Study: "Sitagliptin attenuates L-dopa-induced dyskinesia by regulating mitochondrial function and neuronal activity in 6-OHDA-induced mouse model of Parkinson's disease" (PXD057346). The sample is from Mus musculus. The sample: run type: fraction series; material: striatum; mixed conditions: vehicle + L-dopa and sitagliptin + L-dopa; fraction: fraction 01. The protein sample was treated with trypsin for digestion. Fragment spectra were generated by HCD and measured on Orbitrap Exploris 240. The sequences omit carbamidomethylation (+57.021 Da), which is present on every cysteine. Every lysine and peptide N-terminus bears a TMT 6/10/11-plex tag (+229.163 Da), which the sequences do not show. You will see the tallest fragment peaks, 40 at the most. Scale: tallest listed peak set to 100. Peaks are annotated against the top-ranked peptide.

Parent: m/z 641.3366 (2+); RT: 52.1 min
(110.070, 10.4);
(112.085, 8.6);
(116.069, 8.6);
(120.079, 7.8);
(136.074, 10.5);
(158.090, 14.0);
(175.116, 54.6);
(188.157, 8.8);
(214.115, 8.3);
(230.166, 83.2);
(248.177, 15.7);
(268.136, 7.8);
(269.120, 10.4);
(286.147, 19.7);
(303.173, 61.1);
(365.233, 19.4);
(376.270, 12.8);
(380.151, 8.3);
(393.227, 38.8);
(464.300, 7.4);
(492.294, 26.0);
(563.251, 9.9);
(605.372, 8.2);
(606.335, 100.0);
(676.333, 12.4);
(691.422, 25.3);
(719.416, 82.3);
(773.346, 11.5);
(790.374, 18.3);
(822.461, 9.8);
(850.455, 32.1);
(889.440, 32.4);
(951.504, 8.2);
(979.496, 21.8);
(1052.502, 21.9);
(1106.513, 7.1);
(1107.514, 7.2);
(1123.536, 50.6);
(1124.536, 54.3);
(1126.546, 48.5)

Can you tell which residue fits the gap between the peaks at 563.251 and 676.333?
Between the peaks lies a gap of 113.082, matching leucine or isoleucine (L/I), for which the residue mass is 113.084.

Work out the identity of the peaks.
m/z 175.116: y1 +R
m/z 303.173: y2 +Q
m/z 563.251: y4 +ME
m/z 676.333: y5 +L
m/z 790.374: y6 +N
m/z 889.440: y7 +V
m/z 393.227: b1 +Y
m/z 492.294: b2 +V
m/z 606.335: b3 +N
m/z 719.416: b4 +L
m/z 850.455: b5 +M
m/z 979.496: b6 +E
m/z 158.090: y1-NH3
m/z 286.147: y2-NH3
m/z 773.346: y6-NH3
m/z 365.233: a1
m/z 464.300: a2
m/z 691.422: a4
m/z 822.461: a5
m/z 951.504: a6
m/z 214.115: int(VN)
m/z 112.085: R-NH3 immonium
m/z 136.074: Y immonium
m/z 230.166: whole tag

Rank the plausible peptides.
  YVNLMEQR | 0.99

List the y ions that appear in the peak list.
y1, y2, y4, y5, y6 and y7.

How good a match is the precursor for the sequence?
The calculated m/z equals 641.3448; accordingly, the error equals -12.7 ppm.

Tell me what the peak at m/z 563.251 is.
For m/z 563.251, the assignment is y4: the last 4 residues (MEQR), charge 1+.

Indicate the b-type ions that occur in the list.
b1, b2, b3, b4, b5 and b6.